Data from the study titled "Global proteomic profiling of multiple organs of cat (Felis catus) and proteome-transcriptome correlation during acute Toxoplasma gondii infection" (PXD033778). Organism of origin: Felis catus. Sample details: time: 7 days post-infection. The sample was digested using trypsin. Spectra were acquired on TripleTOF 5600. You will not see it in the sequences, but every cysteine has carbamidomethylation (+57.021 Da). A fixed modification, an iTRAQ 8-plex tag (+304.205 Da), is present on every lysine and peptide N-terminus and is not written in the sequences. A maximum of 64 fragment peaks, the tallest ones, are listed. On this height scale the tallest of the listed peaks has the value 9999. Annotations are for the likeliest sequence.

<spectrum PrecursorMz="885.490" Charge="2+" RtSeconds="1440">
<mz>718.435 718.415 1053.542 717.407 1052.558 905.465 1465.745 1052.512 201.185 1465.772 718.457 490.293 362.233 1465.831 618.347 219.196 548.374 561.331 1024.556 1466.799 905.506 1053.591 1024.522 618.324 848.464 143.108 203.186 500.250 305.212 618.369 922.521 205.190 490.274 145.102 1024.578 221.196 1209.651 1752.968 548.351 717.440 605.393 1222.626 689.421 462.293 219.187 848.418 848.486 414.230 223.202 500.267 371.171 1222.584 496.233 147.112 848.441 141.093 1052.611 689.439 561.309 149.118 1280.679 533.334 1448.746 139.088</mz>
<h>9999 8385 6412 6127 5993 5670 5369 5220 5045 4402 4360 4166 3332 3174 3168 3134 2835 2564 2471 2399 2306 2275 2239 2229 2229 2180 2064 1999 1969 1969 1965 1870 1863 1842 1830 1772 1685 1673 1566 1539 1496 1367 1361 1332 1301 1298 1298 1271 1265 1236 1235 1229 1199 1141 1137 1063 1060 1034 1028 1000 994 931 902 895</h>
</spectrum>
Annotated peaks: 548.374: y2+ | 605.393: y3+ | 718.435: y4+ | 922.521: y6+ | 1053.591: y7+ | 1209.651: y9+ | 1280.679: y10+ | 362.233: b1+ | 490.293: b2+ | 561.331: b3+ | 618.347: b4+ | 717.407: b5+ | 848.464: b6+ | 905.465: b7+ | 1052.558: b8+ | 1222.626: b10+ | 848.486: y5-NH3+ | 905.506: y6-NH3+ | 462.293: a2+ | 533.334: a3+ | 689.421: a5+ | 1024.556: a8+ | 305.212: tag ion
Peptide matches:
  GQAGVMGFP(+15.99)GPK (0.99)
Mods: oxidation on P9
Calculated mass: 1768.9755 Da
Intensity explained: 42%
Backbone bonds with an ion: 10 of 11
Species: Felis catus
Neutral mass: 1768.965 Da